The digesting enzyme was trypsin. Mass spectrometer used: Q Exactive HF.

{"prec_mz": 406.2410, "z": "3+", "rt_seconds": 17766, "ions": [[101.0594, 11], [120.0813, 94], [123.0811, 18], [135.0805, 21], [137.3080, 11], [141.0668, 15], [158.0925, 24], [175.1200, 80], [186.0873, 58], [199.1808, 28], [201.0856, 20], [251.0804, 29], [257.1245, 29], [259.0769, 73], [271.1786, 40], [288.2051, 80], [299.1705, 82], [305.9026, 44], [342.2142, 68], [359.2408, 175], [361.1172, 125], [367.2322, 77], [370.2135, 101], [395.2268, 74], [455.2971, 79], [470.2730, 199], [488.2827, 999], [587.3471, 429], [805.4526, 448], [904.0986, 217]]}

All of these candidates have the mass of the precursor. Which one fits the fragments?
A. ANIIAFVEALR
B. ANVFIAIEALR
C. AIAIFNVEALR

A

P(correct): 99%
Peak identities: [(175.1200, "y1"), (288.2051, "y2"), (359.2408, "y3"), (488.2827, "y4"), (587.3471, "y5"), (805.4526, "y7"), (186.0873, "b2"), (299.1705, "b3"), (342.2142, "y3-NH3"), (470.2730, "y4-H2O"), (395.2268, "b4-NH3"), (158.0925, "a2"), (271.1786, "a3"), (201.0856, "internal EA"), (120.0813, "F immonium")]